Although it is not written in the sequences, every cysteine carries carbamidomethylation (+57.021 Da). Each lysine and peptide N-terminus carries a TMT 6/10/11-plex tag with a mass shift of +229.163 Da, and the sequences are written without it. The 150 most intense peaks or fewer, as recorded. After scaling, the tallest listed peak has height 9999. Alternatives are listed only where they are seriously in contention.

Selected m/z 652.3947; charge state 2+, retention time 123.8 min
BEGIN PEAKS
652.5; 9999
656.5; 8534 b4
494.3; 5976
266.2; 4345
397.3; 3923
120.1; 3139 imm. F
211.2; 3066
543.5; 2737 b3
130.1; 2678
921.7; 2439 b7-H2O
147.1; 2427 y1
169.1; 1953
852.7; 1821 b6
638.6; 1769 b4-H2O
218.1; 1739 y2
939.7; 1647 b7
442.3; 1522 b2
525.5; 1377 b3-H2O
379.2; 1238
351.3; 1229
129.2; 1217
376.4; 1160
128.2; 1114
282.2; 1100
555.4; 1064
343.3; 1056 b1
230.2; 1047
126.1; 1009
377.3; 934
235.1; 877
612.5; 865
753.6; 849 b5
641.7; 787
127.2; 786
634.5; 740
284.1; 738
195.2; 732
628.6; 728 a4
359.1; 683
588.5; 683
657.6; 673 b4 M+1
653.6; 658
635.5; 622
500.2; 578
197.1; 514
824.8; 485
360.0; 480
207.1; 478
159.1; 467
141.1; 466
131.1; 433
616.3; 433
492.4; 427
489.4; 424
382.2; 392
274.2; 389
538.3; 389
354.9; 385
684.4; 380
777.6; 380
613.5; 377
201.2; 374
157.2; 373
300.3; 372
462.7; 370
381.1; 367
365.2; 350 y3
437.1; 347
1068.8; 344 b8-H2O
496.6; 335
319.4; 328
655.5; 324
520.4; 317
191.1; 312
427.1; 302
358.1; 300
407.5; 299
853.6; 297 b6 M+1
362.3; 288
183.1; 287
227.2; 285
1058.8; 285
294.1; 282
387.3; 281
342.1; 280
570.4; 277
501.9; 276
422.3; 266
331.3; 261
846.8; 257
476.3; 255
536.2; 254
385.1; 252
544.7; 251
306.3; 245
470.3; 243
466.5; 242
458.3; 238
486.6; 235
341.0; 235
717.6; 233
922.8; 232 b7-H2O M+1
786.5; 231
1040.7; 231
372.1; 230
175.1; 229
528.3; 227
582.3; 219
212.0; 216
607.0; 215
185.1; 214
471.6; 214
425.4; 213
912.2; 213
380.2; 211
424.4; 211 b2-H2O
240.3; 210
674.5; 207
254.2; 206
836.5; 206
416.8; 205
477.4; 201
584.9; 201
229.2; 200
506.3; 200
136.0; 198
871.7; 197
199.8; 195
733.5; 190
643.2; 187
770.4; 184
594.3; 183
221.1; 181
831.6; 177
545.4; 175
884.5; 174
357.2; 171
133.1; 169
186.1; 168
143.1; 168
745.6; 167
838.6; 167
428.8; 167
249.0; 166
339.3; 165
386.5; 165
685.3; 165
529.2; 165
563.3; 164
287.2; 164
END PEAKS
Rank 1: LVTLPVSFAQ
Match probability: 0.99
Alternatives: -
Mods: only the fixed ones; Molecular formula: C59[13C]4H103N12[15N]O16; Mass error: -0.1 ppm; Explained intensity: 30%; Backbone bonds with an ion: 9 of 9; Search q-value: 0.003; Protein: Leucine-rich repeat-containing protein 59 (LRRC59, Q96AG4); Protein's organism: Homo sapiens; Observed mass: 1302.775 Da; Order not shown by the fragments: none

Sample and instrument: Sampled organism(s): Homo sapiens. Digest: trypsin. For these measurements the instrument was Orbitrap Fusion and fragmentation was done by HCD. The fragment scans are low resolution (about ±0.5 m/z).